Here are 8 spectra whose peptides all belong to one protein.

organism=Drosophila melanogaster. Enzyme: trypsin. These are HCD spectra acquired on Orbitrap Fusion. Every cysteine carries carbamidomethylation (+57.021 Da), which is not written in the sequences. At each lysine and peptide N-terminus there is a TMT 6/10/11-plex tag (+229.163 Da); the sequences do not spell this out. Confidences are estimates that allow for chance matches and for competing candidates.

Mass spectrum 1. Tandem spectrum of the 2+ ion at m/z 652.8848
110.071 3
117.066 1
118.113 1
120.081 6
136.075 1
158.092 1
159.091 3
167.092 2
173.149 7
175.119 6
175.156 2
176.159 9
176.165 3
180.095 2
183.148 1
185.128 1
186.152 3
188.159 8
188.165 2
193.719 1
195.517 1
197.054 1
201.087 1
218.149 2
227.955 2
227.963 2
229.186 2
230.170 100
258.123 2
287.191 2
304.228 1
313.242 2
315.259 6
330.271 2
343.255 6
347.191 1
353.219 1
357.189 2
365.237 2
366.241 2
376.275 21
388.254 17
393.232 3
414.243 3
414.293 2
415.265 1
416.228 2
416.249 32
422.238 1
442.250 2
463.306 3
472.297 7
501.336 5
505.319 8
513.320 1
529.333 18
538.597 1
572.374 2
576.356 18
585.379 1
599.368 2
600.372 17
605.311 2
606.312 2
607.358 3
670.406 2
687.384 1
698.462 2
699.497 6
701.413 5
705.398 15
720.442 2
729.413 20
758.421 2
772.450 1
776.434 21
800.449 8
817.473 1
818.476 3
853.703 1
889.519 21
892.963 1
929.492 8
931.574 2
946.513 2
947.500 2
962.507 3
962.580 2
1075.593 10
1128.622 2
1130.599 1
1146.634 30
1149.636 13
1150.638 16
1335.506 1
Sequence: WLAEAEK, 0.99
Annotation: 376.28: y1, 505.32: y2, 576.36: y3, 705.40: y4, 776.43: y5, 889.52: y6, 416.25: b1, 529.33: b2, 600.37: b3, 729.41: b4, 800.45: b5, 929.49: b6, 687.38: y4-H2O, 758.42: y5-H2O, 388.25: a1, 501.34: a2, 572.37: a3, 772.45: a5, 185.13: LA internal, 201.09: AE internal, 159.09: Imm-W, 230.17: whole tag

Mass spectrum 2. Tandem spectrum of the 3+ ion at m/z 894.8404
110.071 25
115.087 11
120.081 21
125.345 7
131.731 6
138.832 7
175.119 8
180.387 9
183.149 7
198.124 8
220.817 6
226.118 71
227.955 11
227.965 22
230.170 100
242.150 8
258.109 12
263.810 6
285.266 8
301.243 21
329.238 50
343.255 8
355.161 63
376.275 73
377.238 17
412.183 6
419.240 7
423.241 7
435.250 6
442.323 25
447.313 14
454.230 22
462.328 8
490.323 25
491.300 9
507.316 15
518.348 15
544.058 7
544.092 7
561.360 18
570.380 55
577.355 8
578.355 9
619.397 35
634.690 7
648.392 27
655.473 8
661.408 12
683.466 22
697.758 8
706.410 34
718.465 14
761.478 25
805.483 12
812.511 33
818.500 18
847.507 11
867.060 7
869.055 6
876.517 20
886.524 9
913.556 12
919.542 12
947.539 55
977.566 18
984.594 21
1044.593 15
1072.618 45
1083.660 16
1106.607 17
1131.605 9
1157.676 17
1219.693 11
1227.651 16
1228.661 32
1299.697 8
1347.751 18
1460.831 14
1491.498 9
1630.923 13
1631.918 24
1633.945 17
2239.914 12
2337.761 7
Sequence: LFSAIGEPIPQEVPQEVTAAK, 0.99
Annotation: 376.28: y1, 447.31: y2, 518.35: y3, 619.40: y4, 718.47: y5, 847.51: y6, 1072.62: y8, 343.26: b1, 490.32: b2, 577.36: b3, 648.39: b4, 761.48: b5, 818.50: b6, 947.54: b7, 1044.59: b8, 1157.68: b9, 462.33: a2, 919.54: a7, 242.15: AIG internal, 355.16: PQE internal, 454.23: PQEV internal, 120.08: Imm-F, 230.17: whole tag

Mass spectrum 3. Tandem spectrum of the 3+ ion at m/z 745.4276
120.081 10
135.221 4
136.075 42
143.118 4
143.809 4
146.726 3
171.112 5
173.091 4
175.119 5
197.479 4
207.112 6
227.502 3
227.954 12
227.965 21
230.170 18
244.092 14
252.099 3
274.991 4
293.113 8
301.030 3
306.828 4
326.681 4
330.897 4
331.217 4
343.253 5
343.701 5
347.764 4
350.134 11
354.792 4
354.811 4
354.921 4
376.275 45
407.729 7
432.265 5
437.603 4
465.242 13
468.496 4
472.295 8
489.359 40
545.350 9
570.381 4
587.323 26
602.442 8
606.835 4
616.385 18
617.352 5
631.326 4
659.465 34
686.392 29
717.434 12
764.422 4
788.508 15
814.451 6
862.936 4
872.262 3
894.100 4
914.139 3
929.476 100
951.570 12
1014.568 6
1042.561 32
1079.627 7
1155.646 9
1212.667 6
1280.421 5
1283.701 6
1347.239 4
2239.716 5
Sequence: IEDVQDLLGAYEGILK, 0.99
Annotation: 376.28: y1, 489.36: y2, 602.44: y3, 659.47: y4, 788.51: y5, 951.57: y6, 1079.63: y8, 343.25: b1, 472.30: b2, 587.32: b3, 686.39: b4, 814.45: b5, 929.48: b6, 1042.56: b7, 1155.65: b8, 1212.67: b9, 1283.70: b10, 1014.57: a7, 143.12: LG-CO internal, 171.11: LG internal, 244.09: QD internal, 293.11: YE internal, 350.13: YEG internal, 136.08: Imm-Y, 230.17: whole tag

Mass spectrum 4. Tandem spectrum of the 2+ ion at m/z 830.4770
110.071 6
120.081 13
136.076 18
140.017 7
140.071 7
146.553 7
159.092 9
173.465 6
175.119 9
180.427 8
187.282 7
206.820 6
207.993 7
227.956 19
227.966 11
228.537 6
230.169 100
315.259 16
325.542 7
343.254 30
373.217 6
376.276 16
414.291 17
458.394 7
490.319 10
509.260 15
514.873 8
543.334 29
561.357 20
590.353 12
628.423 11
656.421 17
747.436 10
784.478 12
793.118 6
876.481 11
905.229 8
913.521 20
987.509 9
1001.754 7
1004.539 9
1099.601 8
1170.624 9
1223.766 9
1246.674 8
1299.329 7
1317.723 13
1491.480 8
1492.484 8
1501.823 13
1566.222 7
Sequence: LAELQEWANK, 0.99
Annotation: 376.28: y1, 490.32: y2, 561.36: y3, 747.44: y4, 876.48: y5, 1004.54: y6, 1246.67: y8, 343.25: b1, 414.29: b2, 543.33: b3, 656.42: b4, 784.48: b5, 913.52: b6, 1099.60: b7, 987.51: y6-NH3, 315.26: a1, 628.42: a4, 159.09: Imm-W, 230.17: whole tag

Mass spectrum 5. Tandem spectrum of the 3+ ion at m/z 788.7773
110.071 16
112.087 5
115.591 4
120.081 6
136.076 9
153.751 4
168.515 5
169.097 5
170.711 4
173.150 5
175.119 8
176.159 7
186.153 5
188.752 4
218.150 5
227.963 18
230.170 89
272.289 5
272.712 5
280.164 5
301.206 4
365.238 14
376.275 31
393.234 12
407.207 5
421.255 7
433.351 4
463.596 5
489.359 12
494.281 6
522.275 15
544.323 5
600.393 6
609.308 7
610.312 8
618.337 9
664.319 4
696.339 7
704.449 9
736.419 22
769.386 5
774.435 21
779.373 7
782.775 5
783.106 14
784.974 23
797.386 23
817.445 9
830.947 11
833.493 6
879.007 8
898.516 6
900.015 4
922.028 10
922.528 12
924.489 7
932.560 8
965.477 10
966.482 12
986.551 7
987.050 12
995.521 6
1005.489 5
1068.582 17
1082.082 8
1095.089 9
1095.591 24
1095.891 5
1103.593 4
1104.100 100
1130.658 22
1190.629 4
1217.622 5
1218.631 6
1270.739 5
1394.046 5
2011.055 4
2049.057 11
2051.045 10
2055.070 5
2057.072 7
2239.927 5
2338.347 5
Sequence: YESSTPAIRPTVESQLK, 0.99
Annotation: 376.28: y1, 489.36: y2, 704.45: y4, 833.49: y5, 932.56: y6, 1130.66: y8, 922.03: y15 2+, 986.55: y16 2+, 393.23: b1, 522.28: b2, 609.31: b3, 696.34: b4, 797.39: b5, 965.48: b7, 830.95: b13 2+, 600.39: y3-NH3, 779.37: b5-H2O, 365.24: a1, 494.28: a2, 782.78: p-H2O 3+, 783.11: p-NH3 3+, 112.09: Imm-R-NH3, 136.08: Imm-Y, 230.17: whole tag, 922.53: y15 2+ M+1, 966.48: b7 M+1, 987.05: y16 2+ M+1

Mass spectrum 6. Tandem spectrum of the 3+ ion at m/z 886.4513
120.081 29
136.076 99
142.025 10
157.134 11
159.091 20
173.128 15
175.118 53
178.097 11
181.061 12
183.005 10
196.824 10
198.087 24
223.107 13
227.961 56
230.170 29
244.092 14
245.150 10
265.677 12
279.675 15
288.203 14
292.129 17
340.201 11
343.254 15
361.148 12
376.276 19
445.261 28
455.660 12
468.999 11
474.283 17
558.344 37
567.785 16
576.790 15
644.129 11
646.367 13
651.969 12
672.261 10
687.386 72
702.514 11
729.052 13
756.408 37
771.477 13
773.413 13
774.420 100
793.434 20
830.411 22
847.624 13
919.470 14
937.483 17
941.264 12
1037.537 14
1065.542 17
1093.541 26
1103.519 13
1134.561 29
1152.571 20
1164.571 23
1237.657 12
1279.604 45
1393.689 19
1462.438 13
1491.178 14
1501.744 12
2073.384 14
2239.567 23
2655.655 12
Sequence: NTIESYQSLIDAGNEFATWLR, 0.99
Annotation: 175.12: y1, 288.20: y2, 474.28: y3, 646.37: y5, 793.43: y6, 1093.54: y9, 1164.57: y10, 1279.60: y11, 445.26: b2, 558.34: b3, 687.39: b4, 774.42: b5, 937.48: b6, 1065.54: b7, 1152.57: b8, 756.41: b5-H2O, 919.47: b6-H2O, 1134.56: b8-H2O, 244.09: NE internal, 292.13: YQ internal, 120.08: Imm-F, 136.08: Imm-Y, 159.09: Imm-W, 230.17: whole tag

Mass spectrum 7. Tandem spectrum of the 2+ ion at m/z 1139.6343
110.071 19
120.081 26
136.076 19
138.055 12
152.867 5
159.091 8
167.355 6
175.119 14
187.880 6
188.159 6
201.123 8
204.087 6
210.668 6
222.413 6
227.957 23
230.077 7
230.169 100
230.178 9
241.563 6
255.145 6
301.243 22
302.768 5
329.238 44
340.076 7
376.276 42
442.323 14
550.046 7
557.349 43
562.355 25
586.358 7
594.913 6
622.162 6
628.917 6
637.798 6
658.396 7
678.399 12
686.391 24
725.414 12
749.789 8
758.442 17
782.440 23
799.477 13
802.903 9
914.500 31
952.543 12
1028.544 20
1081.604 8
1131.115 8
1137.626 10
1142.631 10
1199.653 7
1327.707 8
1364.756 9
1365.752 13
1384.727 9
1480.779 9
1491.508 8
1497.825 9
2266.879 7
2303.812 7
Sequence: VIDEIDNLGQGIGYWK, 0.90
Annotation: 376.28: y1, 562.36: y2, 725.41: y3, 782.44: y4, 952.54: y6, 1137.63: y8, 1364.76: y10, 329.24: b1, 442.32: b2, 557.35: b3, 686.39: b4, 799.48: b5, 914.50: b6, 1028.54: b7, 301.24: a1, 658.40: a4, 1131.12: p-NH3 2+, 230.08: DN internal, 136.08: Imm-Y, 159.09: Imm-W, 230.17: whole tag, 1365.75: y10 M+1

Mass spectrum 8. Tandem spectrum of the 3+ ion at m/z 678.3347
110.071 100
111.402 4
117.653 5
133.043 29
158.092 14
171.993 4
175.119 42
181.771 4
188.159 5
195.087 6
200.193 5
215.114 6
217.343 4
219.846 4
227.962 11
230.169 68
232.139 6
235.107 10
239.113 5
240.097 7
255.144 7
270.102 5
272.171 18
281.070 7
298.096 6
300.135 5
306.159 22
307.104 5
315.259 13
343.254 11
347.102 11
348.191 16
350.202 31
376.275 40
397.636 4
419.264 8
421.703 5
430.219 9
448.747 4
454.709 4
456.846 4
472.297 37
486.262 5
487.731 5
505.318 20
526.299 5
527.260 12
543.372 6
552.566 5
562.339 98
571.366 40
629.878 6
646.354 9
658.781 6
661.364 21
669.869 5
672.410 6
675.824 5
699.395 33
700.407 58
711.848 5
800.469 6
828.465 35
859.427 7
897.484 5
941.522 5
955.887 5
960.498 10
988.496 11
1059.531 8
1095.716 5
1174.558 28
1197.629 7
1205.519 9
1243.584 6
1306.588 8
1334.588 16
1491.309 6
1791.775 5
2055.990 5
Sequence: IEVEQCADCHGEK, 0.99
Annotation: 376.28: y1, 505.32: y2, 562.34: y3, 699.40: y4, 350.20: y4 2+, 859.43: y5, 430.22: y5 2+, 487.73: y6 2+, 1205.52: y8, 343.25: b1, 472.30: b2, 571.37: b3, 700.41: b4, 828.47: b5, 988.50: b6, 1059.53: b7, 1174.56: b8, 1334.59: b9, 421.70: y5-NH3 2+, 658.78: y9-NH3 2+, 315.26: a1, 543.37: a3, 672.41: a4, 800.47: a5, 960.50: a6, 1306.59: a9, 195.09: HG internal, 270.10: CH-CO internal, 298.10: CH internal, 347.10: CAD internal, 110.07: Imm-H, 133.04: Imm-C(cam), 230.17: whole tag

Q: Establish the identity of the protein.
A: Muscle-specific protein 300 kDa (Msp300, M9MRD1).